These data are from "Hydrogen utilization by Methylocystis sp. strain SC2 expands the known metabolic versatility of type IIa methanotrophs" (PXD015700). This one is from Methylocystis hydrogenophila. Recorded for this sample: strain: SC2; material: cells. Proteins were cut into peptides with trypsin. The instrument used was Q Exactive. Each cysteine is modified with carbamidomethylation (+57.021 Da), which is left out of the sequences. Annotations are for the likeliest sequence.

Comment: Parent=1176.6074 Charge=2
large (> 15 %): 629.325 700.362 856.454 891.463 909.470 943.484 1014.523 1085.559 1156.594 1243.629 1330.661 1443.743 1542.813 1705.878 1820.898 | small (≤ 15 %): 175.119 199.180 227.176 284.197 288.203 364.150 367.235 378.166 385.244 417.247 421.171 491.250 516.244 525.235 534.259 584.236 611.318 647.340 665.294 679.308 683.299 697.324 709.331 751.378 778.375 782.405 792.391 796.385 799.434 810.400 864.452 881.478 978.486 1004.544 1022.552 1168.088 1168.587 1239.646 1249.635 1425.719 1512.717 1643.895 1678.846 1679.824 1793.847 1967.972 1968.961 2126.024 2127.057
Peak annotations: y1 175.119 | y2 288.203 | y3 417.247 | y5 629.325 | y6 700.362 | y7 799.434 | y8 856.454 | y9 943.484 | y10 1014.523 | y11 1085.559 | y12 1156.594 | y13 1243.629 | y14 1330.661 | y15 1443.743 | y16 1542.813 | y17 1705.878 | y18 1820.898 | y19 1967.972 | y21 2126.024 | b2 227.176 | b3 284.197 | b4 385.244 | b6 647.340 | b7 810.400 | b8 909.470 | b9 1022.552 | y5-H2O 611.318 | y7-NH3 782.405 | b4-H2O 367.235 | b7-H2O 792.391 | b8-H2O 891.463 | b9-H2O 1004.544 | a2 199.180 | a8 881.478 | precursor-NH3++ 1168.088 | internal TFD 364.150 | internal DYV 378.166 | internal GTFD 421.171 | internal DYVL 491.250 | internal FDYV 525.235 | y19 iso1 1968.961
Best hit: LLGTFDYVLSSAAASGVAPDEIR
Match confidence: 99%
Lower-ranked matches: none found
PTMs: none | Elemental formula: C105H166N26O35 | Calculated monoisotopic mass: 2351.2009 Da | Mass error: -0.3 ppm | Order not fixed by the main ion series: P19-D20